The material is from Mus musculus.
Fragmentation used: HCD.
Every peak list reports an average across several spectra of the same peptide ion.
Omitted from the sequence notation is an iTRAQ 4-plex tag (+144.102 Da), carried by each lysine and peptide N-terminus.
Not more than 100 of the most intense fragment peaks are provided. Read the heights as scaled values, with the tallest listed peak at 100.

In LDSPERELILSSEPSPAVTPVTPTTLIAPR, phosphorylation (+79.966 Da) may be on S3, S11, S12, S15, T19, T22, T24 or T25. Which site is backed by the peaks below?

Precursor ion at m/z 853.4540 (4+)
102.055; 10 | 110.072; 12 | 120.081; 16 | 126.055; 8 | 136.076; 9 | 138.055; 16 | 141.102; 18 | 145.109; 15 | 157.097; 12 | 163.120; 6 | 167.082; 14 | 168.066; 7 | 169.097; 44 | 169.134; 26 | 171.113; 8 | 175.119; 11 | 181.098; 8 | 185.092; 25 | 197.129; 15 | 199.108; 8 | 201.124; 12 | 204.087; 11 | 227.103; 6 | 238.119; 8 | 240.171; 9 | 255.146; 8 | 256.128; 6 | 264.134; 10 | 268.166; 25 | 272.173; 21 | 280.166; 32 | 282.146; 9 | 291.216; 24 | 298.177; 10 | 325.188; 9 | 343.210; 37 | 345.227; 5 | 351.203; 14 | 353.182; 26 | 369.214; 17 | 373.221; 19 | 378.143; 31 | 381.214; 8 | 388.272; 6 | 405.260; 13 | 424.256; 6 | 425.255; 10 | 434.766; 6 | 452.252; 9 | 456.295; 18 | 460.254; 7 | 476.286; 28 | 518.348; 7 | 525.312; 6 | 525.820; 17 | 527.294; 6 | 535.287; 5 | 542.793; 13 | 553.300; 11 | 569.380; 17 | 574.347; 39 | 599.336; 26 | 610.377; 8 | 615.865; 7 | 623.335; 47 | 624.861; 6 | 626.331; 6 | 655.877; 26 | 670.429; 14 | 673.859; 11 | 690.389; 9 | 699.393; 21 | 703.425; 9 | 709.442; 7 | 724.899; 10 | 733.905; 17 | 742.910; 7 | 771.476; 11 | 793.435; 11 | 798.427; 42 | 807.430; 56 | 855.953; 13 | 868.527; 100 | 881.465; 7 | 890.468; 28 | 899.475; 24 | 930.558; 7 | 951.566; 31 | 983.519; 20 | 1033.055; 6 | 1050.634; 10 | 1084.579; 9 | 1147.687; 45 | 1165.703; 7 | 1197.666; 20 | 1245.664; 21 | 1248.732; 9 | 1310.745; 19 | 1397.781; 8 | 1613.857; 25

Result: site T22, LDSPERELILSSEPSPAVTPVT[Phospho]PTTLIAPR. Localization to T22 is in line with y8^2 at 434.766, y7 at 771.476 and y8 at 868.527; localization to T24 is not. Checked against y11^2 at 623.335 and y11 at 1245.664: T22 fits, no fit for T19. T22 accounts for y6 at 670.429, y7 at 771.476 and y8 at 868.527, which T25 cannot do.

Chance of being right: 99%
What each peak is: 102.055: immonium E, 141.102: int. PA-CO, 145.109: cleaved tag, 157.097: int. SP-CO, 167.082: int. SP-H2O, 169.097: int. PA, 169.134: int. PV-CO, 171.113: int. AV, 175.119: y1, 181.098: int. TP-H2O, 185.092: int. SP, 197.129: int. PV, 199.108: int. TP, 201.124: int. LS, 227.103: int. PE, 238.119: int. SPA-H2O, 255.146: y2-NH3, 256.128: int. SPA, 264.134: int. PSP-H2O, 268.166: int. PAV, 272.173: y2, 280.166: int. VTP-H2O, 282.146: int. PSP, 298.177: int. VTP, 343.210: y3, 345.227: a2, 353.182: int. PSPA, 369.214: int. PAVT, 373.221: b2, 378.143: int. PVT[Phospho], 434.766: y8^2, 452.252: int. PSPAV, 456.295: y4, 460.254: b3, 476.286: y9-H3PO4^2, 525.820: y10-H3PO4^2, 542.793: b8^2, 553.300: int. PSPAVT, 569.380: y5, 574.347: y11-H3PO4^2, 599.336: b9^2, 623.335: y11^2, 655.877: b10^2, 670.429: y6, 673.859: y12^2, 690.389: b11-H2O^2, 699.393: b11^2, 733.905: b12-H2O^2, 742.910: b12^2, 771.476: y7, 798.427: b13-H2O^2, 807.430: b13^2, 855.953: b14^2, 868.527: y8, 890.468: b15-H2O^2, 899.475: b15^2, 951.566: y9-H3PO4, 983.519: b17^2, 1033.055: b18^2, 1050.634: y10-H3PO4, 1084.579: b8, 1147.687: y11-H3PO4, 1197.666: b9, 1245.664: y11, 1248.732: y12-H3PO4, 1310.745: b10, 1397.781: b11, 1613.857: b13